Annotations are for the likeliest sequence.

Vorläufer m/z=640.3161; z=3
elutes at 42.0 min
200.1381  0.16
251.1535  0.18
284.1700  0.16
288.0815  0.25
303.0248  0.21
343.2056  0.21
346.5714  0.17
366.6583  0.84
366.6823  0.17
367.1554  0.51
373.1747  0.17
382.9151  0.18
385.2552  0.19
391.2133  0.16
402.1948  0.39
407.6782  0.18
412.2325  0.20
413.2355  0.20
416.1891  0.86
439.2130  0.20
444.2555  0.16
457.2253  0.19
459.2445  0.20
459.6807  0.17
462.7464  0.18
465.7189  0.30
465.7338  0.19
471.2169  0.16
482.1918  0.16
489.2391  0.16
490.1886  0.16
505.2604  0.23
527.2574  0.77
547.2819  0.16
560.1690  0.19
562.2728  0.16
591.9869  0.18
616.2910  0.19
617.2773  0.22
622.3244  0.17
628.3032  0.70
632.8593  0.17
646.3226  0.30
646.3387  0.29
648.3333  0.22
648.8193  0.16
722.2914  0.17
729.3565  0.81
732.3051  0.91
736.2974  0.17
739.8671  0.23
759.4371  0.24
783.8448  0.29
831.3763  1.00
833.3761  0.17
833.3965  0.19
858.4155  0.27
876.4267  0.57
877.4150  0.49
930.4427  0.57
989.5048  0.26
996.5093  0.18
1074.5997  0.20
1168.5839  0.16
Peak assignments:
- y2+, 284.17
- int(GDD), 288.08
- b6++, 366.66
- y4+, 412.23
- b7++, 416.19
- b8++, 465.72
- y5+, 527.26
- b5+, 617.28
- y6+, 628.30
- b11++, 646.32
- y7+, 729.36
- b6+, 732.31
- b7+, 831.38
- y8-H2O+, 858.42
- y8+, 876.43
- b8+, 930.44
- y9+, 989.50
Likeliest peptide: [+57.0215]-HHLGDDVVLFTTDGAHK [possible]; or HH[+57.0215]LGDDVVLFTTDGAHK [unlikely]; or H[+57.0215]HLGDDVVLFTTDGAHK [unlikely]
The site of the modification is ambiguous.
Precursor neutral mass: 1917.926 Da

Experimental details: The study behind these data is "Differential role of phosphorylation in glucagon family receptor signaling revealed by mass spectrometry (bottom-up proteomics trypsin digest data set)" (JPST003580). Material from Homo sapiens was analysed. The proteins underwent trypsin digestion.